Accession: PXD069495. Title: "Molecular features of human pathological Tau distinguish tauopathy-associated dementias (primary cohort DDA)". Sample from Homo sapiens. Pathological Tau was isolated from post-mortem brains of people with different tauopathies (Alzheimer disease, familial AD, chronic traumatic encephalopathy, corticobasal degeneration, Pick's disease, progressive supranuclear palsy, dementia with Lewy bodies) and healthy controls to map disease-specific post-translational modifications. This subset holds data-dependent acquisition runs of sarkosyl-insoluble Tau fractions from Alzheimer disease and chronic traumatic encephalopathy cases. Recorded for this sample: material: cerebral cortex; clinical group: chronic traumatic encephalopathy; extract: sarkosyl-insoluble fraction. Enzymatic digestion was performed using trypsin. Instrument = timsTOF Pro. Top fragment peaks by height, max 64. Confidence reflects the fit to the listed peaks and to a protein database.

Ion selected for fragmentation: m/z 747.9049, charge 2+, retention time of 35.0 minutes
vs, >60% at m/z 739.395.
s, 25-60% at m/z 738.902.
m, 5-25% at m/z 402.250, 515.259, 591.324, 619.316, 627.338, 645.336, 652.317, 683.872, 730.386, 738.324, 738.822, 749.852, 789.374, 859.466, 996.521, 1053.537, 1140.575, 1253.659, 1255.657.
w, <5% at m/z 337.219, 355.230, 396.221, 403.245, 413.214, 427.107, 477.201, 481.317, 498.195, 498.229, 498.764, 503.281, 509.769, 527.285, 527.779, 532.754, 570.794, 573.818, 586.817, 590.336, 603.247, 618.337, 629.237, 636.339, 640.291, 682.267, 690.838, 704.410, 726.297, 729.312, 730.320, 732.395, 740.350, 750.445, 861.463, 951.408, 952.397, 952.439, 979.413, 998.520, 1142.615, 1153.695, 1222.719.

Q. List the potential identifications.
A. QLLSGHLTQDQVR [high, 99%]

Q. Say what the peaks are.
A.
402.250 y_3
645.336 y_5
859.466 y_7
996.521 y_8
498.764 y_8(2+)
1053.537 y_9
527.285 y_9(2+)
1140.575 y_10
570.794 y_10(2+)
1253.659 y_11
627.338 y_11(2+)
683.872 y_12(2+)
355.230 b_3
636.339 b_6
337.219 b_3-18
618.337 b_6-18
619.316 b_6-17
732.395 b_7-17
738.902 prec-18(2+)
739.395 prec-17(2+)

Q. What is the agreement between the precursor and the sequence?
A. We calculate m/z 747.9048, so the error is +0.1 ppm.